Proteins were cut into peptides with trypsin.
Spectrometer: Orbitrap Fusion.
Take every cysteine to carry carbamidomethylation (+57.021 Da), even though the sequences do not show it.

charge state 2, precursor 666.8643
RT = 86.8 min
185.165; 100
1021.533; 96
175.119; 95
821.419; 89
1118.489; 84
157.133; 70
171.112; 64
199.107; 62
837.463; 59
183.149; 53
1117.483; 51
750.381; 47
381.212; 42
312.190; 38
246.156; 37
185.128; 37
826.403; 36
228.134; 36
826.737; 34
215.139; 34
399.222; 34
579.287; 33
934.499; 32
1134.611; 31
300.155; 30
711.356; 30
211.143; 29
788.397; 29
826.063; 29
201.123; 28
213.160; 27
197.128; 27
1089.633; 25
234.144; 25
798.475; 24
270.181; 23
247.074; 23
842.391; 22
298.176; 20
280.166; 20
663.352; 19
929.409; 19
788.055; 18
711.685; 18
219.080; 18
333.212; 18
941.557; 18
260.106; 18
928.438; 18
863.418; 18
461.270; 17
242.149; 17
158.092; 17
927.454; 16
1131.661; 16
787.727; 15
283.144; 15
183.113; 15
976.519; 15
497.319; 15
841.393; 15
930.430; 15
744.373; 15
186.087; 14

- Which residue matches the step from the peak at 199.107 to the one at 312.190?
  The gap equals 113.083 and corresponds to leucine or isoleucine (L/I), which has a residue mass of 113.084.

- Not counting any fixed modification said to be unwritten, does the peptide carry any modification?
  The answer is no.

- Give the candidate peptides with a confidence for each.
  TPISIASAMQVSK [0.99]

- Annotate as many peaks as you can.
  1021.533 (y10) | 821.419 (y8) | 171.112 (a2) | 199.107 (b2) | 750.381 (y7) | 381.212 (b4-H2O) | 312.190 (b3) | 399.222 (b4) | 934.499 (y9) | 1134.611 (y11) | 234.144 (y2) | 298.176 (int. PIS) | 280.166 (int. PIS-H2O) | 663.352 (y6) | 333.212 (y3) | 461.270 (y4)

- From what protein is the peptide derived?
  Transcriptional regulator, MarR family (SPO1384, Q5LTM9, Ruegeria pomeroyi), residues 60 to 72.

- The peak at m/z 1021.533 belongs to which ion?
  m/z 1021.533 is identified as y10, representing the last 10 residues (SIASAMQVSK), charge 1+.